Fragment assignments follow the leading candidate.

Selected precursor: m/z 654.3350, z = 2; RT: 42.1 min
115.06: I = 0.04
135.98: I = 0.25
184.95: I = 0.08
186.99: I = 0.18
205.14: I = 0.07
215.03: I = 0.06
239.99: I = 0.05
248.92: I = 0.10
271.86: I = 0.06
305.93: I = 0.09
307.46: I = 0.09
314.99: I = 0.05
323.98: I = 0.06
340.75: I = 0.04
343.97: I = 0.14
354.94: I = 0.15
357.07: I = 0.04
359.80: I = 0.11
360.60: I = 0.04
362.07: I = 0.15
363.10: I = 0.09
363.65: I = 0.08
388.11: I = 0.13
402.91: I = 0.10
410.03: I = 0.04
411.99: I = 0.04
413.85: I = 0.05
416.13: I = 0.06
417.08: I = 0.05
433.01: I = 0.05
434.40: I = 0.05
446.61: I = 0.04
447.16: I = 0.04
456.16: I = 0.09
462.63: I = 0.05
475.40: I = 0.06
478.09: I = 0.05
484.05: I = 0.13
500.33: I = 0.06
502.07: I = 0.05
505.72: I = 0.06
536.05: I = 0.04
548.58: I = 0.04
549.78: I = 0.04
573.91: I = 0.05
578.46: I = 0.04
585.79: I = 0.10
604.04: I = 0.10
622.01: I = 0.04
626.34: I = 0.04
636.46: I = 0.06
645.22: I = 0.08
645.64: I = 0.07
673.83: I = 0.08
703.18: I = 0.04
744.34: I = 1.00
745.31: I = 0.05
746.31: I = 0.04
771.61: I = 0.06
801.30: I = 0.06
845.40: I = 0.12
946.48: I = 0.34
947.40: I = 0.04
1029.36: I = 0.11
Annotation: y_8 = 744.34, y_10 = 946.48, a_2 = 186.99, b_3 = 362.07, b_3-H2O = 343.97, y_4 = 388.11, y_9 = 845.40, y_12++ = 604.04, prec-H2O++ = 645.22, y_8-H2O++ = 363.65, b_2 = 215.03, y_8 isotope = 745.31, y_10 isotope = 947.40
Possible identities:
1. TLM[Oxidation]TTPATSAAAR - firm, 99%
Modifications: oxidation on M3
Theoretical neutral mass: 1306.6551 Da
Explained intensity: 42%
Bond coverage: 6 of 12
Observed mass: 1306.655 Da
Order not shown by the fragments: P6-S9, A10-R13

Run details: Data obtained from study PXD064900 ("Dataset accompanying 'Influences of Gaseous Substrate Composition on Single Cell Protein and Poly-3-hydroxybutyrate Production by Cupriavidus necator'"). The sample was taken from Cupriavidus necator H16. Cupriavidus necator was grown in bioreactors on different H2:CO2 gas ratios (1:1, 3:1, 8:1) to study single cell protein and PHB production. Cell pellets were sampled on days 0, 1 and 7 for label-free proteomics to compare protein expression across gas ratios and time. Sample details: strain: H16 (ATCC 17699); material: cell pellet; medium: defined minimal medium DSM 55 modified. Proteolysis: trypsin. Recorded on Orbitrap Fusion Lumos. Fragment masses are of low resolution, good to about 0.5 m/z.